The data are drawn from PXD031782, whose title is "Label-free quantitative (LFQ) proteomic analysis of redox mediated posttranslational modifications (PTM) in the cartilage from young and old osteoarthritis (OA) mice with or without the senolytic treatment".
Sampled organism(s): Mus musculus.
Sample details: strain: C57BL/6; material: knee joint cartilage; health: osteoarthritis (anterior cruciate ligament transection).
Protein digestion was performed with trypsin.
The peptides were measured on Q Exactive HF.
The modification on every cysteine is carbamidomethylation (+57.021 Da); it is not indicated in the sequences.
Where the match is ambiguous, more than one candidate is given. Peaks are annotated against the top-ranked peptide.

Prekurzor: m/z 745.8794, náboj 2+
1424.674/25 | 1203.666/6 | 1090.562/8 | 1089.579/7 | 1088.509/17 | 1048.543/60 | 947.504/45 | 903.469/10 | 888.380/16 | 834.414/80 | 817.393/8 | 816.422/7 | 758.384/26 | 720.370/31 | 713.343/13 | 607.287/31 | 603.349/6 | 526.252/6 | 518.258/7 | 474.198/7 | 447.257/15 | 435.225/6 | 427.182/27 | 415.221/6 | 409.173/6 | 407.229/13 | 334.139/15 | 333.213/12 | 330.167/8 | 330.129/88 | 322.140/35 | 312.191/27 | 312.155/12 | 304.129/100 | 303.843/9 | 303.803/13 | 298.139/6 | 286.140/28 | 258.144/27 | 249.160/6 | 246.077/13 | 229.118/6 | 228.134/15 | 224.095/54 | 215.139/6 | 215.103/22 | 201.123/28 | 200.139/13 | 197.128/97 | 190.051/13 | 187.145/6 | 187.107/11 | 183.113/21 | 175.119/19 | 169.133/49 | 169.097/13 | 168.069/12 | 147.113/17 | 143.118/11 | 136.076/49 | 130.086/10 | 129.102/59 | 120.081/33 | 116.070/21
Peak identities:
ion	m/z
b3	330.129
y7	834.414
y9	1048.543
y1-H2O	129.102
y8	947.504
y5	607.287
y6	720.370
b2	215.103
y1	147.113
y4	447.257
y3	333.213
int(DLT-H2O)	312.155
a2	187.107
y1-NH3	130.086
int(DLT)	330.167
y7-NH3	817.393
b5-H2O	526.252
Ranking: {"VDDLTINLCNSVK": "secure, 99%"}
Modified residues: only the fixed ones
Elemental formula: C62H107N17O23S
Mass error: -0.3 ppm
Cleavages seen: 10 of 12
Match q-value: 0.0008
Protein match: Collagen alpha-1(XII) chain (Col12a1, Q60847)
Residues: 1368-1380
Order not fixed by the main ion series: V1-D2, S11-V12